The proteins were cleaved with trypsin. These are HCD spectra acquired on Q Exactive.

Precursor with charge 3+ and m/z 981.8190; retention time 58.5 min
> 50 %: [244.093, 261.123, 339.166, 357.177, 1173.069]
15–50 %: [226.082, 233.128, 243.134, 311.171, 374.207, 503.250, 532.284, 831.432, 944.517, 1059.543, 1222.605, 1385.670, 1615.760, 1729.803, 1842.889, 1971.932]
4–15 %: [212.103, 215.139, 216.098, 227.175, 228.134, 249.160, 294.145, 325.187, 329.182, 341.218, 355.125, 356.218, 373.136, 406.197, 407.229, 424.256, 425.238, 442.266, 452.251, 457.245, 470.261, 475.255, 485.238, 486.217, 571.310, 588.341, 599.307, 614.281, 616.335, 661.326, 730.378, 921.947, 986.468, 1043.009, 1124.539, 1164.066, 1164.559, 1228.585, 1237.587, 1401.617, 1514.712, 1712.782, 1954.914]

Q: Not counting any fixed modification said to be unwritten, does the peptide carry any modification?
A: No reportable modification.

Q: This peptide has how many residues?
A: It contains 24 residues.

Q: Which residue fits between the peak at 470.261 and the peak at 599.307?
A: The observed gap, 129.046, agrees with the residue mass of glutamate (E), 129.043.

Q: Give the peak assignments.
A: {"244.093": "b2", "357.177": "b3", "1173.069": "y19 2+", "339.166": "b3-H2O", "261.123": "int(PY)", "226.082": "b2-H2O", "944.517": "y8", "503.250": "int(LEPY)", "233.128": "int(PY-CO)", "1729.803": "y14", "243.134": "int(LE)", "1385.670": "y11", "831.432": "y7", "1615.760": "y13", "1059.543": "y9", "374.207": "int(PYI)", "1842.889": "y15", "1222.605": "y10", "532.284": "y4", "1971.932": "y16", "1514.712": "y12", "1164.559": "y19-NH3 2+", "470.261": "b4", "452.251": "b4-H2O", "616.335": "int(PYIEL)", "1228.585": "y20-H2O 2+", "661.326": "y5", "227.175": "int(LL)", "228.134": "int(NL)", "215.139": "int(LE-CO)", "216.098": "a2", "986.468": "y16 2+", "1237.587": "y20 2+", "1043.009": "y17 2+", "329.182": "a3", "1124.539": "y18 2+", "599.307": "b5", "1712.782": "y14-NH3", "341.218": "int(NLL)", "356.218": "int(LLE)", "406.197": "int(YIE)", "1164.066": "y19-H2O 2+", "442.266": "a4", "1954.914": "y16-NH3", "571.310": "a5", "921.947": "y15 2+", "730.378": "int(PYIELN)"}

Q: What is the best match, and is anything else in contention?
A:
1. ENLLEPYIELNTEYYDLGLENRDK (0.99)

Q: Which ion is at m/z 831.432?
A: m/z 831.432, ion y7, the last 7 residues (GLENRDK), charge 1+.

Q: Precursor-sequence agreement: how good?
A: From the calculated m/z, 981.8135, an error of +5.6 ppm follows.

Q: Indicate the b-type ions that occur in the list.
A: b2, b3, b4 and b5.